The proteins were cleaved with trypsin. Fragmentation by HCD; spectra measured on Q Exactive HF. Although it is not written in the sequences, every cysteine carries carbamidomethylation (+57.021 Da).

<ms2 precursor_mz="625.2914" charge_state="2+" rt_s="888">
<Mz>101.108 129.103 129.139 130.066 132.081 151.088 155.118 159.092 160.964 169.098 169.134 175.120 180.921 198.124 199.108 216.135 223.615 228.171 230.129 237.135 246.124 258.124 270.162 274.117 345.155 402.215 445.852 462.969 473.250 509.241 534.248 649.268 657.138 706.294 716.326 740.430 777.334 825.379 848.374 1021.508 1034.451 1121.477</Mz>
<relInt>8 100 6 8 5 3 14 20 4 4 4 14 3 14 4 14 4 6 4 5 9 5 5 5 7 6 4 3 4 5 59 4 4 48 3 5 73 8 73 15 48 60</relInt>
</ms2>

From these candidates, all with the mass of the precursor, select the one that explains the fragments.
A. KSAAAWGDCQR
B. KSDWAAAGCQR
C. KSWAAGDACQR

The answer is C.

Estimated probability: 99%
Peak labels: 101.11 (a1); 159.09 (imm W); 175.12 (y1); 198.12 (b2-H2O); 199.11 (b2-NH3); 216.14 (b2); 230.13 (int. WA-CO); 246.12 (int. SW-CO); 258.12 (int. WA); 274.12 (int. SW); 345.16 (int. SWA); 402.22 (b3); 473.25 (b4); 534.25 (y4); 649.27 (y5); 706.29 (y6); 777.33 (y7); 848.37 (y8); 1034.45 (y9); 1121.48 (y10)